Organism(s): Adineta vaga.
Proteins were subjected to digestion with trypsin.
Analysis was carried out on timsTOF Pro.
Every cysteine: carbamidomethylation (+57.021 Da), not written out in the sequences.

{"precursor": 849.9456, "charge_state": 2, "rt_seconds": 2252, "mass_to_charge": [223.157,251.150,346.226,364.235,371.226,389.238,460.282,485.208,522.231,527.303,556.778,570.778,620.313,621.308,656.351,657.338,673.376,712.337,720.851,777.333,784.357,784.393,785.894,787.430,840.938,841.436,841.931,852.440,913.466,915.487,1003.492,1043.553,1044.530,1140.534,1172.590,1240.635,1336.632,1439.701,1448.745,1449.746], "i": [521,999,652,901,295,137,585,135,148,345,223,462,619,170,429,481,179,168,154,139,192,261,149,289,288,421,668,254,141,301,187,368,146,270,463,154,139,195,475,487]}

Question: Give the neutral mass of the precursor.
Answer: Multiplying (m/z − 1.00728) by 2 gives a neutral mass of 1697.877 Da.

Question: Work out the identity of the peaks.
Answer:
a2	223.157
b2	251.150
b3-H2O	346.226
b3	364.235
y3-H2O	371.226
y3	389.238
y4	460.282
QQNN internal	485.208
b4	527.303
b9++	570.778
b10++	620.313
b5	656.351
y6	673.376
b6	784.393
y7	787.430
precursor-H2O++	840.938
precursor-NH3++	841.436
precursor-NH3++ isotope	841.931
y8	915.487
y9	1043.553
b9	1140.534
y10	1172.590
b12	1439.701
y12	1448.745
y12 isotope	1449.746

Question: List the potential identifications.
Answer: HLLYEQQNNVAELK
P(correct): 0.99

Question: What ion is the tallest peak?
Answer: For m/z 251.150, the assignment is b2: the first 2 residues (HL), charge 1+.

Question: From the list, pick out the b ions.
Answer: b2, b3, b4, b5, b6, b9, b10 and b12.

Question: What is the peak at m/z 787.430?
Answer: m/z 787.430, ion y7, the last 7 residues (NNVAELK), charge 1+.